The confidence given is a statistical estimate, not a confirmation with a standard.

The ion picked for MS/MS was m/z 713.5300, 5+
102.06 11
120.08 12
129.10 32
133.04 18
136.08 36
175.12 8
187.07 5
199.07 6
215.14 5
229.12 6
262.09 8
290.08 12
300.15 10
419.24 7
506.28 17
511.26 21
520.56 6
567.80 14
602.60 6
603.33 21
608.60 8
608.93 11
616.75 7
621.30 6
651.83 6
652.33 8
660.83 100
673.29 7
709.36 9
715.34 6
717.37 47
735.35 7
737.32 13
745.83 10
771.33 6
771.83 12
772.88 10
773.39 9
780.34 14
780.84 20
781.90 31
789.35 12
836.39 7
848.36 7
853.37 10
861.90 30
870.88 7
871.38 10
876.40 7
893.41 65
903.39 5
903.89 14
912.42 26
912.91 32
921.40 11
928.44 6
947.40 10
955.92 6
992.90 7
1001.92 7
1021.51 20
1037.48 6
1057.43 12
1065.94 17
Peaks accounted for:
immonium E 102.06
immonium C(cam) 133.04
immonium Y 136.08
y1 175.12
int(DA) 187.07
int(ID) 229.12
int(TC[+57.0215]) 262.09
int(C[+57.0215]E) 290.08
int(IDA) 300.15
y3 419.24
y4 506.28
y9^2+ 511.26
y10^2+ 567.80
b9-17^2+ 616.75
y5 621.30
y12-18^2+ 651.83
y12-18^2+ 13C 652.33
y12^2+ 660.83
b10-17^2+ 673.29
y13^2+ 717.37
y6 735.35
b11-17^2+ 737.32
b11^2+ 745.83
b12-18^2+ 780.34
b12-17^2+ 780.84
y14^2+ 781.90
b12^2+ 789.35
y7 836.39
y15^2+ 861.90
b13^2+ 870.88
b13^2+ 13C 871.38
y8 893.41
b14^2+ 921.40
b15-17^2+ 992.90
y9 1021.51
y18^2+ 1037.48
b16-17^2+ 1057.43
b16^2+ 1065.94
Peptide call: QEM[+15.9949]MEYRHQIQSYTC[+57.0215]EIDALKGTNDSLMR (tentative, 50%) or QEMM[+15.9949]EYRHQIQSYTC[+57.0215]EIDALKGTNDSLMR (tentative, 45%)
The site of the modification is ambiguous.
Protein: Desmin (DES, P17661)
Residues: 319-347
Taxon: Homo sapiens
Precursor neutral mass: 3562.614 Da

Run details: This one is from Homo sapiens. Sample details: material: prostate tissue, FFPE radical prostatectomy; extract: whole cell protein extract, FASP digest; method: super-SILAC spike-in, SAX fractionation, Q Exactive. The protease used was trypsin. The fragments were produced by HCD.